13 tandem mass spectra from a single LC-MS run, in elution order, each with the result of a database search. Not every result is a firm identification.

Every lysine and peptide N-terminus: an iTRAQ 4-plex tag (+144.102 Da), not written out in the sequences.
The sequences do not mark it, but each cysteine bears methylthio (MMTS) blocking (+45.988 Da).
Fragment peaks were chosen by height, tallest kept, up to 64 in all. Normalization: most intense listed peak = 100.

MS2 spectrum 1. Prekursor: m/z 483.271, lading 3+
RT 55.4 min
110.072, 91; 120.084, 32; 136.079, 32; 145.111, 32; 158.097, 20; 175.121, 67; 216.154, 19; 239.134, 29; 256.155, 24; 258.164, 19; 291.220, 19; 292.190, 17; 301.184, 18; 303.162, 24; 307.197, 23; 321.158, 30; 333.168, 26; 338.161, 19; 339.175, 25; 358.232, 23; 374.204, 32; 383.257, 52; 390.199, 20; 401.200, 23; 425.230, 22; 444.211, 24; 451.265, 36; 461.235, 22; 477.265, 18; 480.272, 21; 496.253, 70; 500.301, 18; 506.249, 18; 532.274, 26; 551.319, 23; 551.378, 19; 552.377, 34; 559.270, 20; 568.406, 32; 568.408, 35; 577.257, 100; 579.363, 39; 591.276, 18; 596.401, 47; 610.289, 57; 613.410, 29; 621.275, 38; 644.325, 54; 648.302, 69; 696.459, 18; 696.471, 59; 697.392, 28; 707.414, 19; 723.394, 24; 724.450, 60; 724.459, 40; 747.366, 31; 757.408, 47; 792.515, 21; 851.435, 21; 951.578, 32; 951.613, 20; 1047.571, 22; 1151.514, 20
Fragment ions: -
Candidates: no peptide assigned

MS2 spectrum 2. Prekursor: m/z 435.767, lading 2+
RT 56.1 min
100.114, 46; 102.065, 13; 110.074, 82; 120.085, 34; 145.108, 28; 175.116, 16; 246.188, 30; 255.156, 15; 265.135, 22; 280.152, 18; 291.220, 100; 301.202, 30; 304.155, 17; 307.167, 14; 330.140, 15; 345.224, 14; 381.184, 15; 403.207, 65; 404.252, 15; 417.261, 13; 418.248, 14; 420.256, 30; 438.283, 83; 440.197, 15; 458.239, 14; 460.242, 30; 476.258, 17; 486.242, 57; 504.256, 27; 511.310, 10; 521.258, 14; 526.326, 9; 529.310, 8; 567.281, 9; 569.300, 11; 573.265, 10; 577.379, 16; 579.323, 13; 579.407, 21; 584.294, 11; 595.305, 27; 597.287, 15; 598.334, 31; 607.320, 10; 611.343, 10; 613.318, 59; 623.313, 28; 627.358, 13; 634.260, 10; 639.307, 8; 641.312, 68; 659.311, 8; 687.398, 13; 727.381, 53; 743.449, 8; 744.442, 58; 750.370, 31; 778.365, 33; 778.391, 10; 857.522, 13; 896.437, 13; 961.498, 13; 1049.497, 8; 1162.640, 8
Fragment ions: -
Candidates: unassigned

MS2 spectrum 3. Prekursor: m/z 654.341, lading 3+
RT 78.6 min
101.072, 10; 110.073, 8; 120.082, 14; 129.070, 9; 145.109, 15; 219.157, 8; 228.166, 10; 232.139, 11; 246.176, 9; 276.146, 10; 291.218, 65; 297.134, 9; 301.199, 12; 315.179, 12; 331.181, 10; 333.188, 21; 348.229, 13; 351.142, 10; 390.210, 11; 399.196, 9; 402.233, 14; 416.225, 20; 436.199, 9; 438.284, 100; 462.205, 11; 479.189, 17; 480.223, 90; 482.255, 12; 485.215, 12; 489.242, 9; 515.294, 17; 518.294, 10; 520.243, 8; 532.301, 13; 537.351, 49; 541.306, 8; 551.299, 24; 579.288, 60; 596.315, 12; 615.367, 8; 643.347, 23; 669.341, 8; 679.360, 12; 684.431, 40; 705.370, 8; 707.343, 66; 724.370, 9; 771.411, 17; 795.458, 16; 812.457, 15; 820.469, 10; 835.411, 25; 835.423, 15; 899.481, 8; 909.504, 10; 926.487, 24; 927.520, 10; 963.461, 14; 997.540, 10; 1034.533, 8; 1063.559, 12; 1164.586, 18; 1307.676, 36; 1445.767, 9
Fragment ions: -
Candidates: no peptide assigned

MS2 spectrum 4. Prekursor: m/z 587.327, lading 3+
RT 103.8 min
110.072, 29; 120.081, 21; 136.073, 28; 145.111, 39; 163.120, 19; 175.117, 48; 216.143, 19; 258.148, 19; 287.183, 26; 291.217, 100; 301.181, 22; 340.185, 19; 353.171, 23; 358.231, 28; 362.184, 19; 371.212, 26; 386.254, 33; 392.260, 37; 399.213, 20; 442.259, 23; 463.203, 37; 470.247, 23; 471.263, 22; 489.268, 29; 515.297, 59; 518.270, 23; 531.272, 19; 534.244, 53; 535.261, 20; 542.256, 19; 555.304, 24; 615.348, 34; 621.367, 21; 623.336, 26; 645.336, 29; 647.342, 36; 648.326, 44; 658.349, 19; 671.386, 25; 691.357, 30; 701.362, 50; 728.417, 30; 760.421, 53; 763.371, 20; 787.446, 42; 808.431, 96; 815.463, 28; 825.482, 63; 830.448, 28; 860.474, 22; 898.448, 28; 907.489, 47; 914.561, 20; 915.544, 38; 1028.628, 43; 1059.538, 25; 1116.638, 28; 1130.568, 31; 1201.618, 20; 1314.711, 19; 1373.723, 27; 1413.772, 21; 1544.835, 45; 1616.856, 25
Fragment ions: -
Candidates: unidentified

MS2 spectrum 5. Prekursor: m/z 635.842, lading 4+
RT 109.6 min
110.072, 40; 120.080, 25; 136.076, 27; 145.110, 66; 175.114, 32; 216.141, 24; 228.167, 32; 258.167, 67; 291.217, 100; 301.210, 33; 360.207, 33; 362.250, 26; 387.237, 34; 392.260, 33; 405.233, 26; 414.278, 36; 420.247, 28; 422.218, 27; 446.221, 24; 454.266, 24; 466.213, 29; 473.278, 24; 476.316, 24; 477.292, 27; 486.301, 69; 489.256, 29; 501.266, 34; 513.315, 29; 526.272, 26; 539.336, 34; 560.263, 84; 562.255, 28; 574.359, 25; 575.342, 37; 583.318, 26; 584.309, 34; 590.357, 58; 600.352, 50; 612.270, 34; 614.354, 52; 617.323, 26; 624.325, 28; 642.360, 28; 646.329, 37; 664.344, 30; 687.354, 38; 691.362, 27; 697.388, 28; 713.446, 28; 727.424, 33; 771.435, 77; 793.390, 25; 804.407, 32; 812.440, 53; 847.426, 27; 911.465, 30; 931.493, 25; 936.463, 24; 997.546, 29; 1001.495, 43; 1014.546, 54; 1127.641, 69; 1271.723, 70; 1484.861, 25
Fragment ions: -
Candidates: no confident match

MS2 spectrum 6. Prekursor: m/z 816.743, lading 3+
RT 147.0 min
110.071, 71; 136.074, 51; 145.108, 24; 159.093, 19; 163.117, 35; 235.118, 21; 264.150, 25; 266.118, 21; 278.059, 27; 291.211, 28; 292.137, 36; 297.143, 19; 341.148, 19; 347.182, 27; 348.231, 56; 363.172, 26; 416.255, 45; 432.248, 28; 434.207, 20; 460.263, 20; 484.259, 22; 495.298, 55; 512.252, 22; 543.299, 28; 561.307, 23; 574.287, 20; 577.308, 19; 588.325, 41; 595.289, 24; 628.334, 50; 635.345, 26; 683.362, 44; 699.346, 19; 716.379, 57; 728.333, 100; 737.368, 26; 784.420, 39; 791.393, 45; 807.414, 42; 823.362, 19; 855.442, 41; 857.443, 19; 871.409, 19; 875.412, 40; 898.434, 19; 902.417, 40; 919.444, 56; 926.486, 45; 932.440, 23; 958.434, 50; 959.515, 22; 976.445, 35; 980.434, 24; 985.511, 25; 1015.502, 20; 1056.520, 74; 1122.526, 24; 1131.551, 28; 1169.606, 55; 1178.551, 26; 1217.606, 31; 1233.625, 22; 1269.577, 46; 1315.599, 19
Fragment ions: -
Candidates: unassigned

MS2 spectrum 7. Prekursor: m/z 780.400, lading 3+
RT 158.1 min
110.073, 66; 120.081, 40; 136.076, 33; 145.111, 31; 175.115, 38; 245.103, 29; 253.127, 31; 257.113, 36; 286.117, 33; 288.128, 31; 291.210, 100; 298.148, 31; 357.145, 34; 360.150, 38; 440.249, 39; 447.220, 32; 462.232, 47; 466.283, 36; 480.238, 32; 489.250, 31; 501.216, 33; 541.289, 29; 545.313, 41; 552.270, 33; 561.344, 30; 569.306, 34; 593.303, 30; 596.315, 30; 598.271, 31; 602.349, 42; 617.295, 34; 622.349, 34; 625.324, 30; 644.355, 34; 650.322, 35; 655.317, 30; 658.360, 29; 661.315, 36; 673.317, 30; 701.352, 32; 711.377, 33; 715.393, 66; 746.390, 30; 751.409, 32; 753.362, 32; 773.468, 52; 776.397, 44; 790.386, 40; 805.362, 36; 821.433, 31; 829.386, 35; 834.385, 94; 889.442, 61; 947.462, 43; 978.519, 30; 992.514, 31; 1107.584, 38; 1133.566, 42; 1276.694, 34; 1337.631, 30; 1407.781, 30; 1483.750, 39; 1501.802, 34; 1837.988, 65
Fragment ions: -
Candidates: none found

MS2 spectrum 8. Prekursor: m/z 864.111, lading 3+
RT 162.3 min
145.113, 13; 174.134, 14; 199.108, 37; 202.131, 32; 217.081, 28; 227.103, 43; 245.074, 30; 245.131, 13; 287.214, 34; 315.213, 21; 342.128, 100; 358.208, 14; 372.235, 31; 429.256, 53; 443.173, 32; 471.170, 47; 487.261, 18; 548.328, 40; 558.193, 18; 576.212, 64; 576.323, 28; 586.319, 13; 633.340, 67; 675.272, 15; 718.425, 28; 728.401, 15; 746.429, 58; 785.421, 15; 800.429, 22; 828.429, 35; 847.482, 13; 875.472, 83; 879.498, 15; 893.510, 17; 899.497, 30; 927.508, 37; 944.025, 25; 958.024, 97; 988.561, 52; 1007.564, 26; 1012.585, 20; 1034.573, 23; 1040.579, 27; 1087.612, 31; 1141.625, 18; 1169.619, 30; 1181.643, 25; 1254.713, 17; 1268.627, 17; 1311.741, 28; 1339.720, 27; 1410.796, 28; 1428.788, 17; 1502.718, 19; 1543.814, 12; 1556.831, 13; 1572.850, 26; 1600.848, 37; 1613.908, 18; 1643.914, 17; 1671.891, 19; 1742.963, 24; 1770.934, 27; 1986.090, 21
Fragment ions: -
Candidates: unknown
Seems to contain ions of: GIGGFGLEIVGQRPFLEVPEDES, charge 3, m/z 863.78; its peaks: b2 315.21, b3 372.24, b4 429.26, y5 576.21, b5 576.32, b7 746.43, b8 875.47, b9 988.56, y13 1502.72

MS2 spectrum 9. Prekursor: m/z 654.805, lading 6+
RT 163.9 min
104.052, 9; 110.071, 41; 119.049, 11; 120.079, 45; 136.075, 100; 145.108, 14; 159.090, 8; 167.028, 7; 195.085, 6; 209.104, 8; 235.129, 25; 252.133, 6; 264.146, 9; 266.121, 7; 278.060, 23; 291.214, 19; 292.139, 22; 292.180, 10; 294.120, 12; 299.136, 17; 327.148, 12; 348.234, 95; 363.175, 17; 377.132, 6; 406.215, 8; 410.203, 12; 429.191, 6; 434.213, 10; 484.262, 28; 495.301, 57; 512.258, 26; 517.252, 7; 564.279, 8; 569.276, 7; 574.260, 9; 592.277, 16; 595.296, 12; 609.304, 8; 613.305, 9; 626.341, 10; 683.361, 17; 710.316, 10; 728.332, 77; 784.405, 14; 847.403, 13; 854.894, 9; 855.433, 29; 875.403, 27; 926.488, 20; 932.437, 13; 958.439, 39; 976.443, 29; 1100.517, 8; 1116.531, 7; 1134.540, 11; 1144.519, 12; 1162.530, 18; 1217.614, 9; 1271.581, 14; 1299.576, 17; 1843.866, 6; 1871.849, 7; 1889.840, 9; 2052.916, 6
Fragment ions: -
Candidates: no peptide assigned

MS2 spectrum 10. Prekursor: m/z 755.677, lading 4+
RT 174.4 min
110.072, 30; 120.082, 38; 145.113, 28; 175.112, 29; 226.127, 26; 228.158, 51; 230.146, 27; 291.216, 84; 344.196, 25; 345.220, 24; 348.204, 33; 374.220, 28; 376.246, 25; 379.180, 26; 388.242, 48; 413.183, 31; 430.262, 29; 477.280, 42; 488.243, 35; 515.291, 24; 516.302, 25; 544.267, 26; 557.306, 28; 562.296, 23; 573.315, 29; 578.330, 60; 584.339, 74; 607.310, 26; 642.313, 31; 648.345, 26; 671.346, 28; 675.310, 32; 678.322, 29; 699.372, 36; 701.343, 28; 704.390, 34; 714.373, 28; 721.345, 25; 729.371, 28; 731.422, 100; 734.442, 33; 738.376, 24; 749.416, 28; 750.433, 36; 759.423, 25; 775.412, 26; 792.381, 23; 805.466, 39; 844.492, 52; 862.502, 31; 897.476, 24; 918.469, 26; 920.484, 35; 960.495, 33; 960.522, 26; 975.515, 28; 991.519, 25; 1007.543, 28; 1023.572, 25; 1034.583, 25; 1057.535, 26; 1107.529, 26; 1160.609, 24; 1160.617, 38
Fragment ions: -
Candidates: unknown

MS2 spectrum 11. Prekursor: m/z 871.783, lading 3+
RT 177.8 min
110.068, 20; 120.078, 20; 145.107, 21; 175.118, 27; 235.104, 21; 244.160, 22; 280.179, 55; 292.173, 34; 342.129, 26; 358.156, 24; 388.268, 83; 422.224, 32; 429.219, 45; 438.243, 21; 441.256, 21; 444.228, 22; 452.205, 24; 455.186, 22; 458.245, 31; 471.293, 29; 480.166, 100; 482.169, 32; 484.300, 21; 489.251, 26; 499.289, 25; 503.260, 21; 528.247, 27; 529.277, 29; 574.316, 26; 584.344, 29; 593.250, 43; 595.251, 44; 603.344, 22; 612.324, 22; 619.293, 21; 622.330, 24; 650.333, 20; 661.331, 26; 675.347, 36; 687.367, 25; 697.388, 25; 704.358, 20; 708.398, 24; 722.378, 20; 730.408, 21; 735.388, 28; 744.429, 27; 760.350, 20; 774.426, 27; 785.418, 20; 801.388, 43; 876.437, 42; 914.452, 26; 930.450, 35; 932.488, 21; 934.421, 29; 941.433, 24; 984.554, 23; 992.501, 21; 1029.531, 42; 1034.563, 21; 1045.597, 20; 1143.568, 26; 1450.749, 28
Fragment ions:
120.08: Imm-F
292.17: b1
619.29: y9 2+
1034.56: b8
Candidates:
#1 FQGMTLVLTGALDNMTREEAK - outside chance
#2 GVRPTVRGVAM(ox)NPVDHPHGGGEGR via the M+1 peak - outside chance
The fragments do not clearly separate these candidates.

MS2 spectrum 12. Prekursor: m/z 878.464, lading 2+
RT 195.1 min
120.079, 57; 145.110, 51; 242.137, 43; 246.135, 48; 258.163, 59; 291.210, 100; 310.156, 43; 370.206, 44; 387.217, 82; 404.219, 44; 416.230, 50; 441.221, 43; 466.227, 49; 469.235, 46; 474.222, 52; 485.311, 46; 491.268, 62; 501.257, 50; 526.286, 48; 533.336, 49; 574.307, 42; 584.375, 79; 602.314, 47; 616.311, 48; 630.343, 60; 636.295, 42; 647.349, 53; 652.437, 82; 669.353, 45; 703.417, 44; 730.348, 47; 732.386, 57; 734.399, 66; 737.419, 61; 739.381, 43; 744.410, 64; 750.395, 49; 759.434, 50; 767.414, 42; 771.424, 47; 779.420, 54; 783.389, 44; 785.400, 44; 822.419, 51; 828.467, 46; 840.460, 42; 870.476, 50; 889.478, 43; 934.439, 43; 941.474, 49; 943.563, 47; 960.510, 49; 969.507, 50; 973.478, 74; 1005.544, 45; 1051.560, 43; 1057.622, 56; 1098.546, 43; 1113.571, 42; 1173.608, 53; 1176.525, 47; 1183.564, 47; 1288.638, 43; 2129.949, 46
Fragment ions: -
Candidates: unassigned

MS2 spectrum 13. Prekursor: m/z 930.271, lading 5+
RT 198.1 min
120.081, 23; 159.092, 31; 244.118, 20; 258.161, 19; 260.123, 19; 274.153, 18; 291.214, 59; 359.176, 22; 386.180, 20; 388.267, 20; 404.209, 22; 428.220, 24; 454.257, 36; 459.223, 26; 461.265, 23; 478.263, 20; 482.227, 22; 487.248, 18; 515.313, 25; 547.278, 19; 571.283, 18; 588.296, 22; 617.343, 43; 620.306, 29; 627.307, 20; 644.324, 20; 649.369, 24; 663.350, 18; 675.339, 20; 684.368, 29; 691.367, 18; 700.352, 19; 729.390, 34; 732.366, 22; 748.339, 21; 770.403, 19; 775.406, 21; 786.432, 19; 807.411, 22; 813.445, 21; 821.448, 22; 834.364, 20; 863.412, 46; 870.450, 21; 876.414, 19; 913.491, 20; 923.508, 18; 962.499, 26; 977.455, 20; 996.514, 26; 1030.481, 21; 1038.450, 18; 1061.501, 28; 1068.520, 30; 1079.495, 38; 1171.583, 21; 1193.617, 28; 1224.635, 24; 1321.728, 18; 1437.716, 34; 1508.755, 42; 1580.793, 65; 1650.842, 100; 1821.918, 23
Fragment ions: -
Candidates: not identified

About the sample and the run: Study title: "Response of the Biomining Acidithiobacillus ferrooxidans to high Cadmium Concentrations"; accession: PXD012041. This sample is of Acidithiobacillus ferrooxidans ATCC 53993 origin. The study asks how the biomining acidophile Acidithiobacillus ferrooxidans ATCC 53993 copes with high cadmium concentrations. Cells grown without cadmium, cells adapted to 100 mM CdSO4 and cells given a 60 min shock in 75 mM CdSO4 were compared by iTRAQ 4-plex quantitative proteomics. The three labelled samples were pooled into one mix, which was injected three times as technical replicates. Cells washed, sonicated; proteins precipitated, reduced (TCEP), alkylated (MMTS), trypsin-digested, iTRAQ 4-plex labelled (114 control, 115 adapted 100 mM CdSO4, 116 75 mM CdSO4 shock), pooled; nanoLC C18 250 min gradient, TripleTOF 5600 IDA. Sample conditions: strain: ATCC 53993; material: cells; itraq mix: control (114), adapted to 100 mM CdSO4 (115), 60 min shock in 75 mM CdSO4 (116). Digestion enzyme: trypsin. Instrument used: TripleTOF 5600.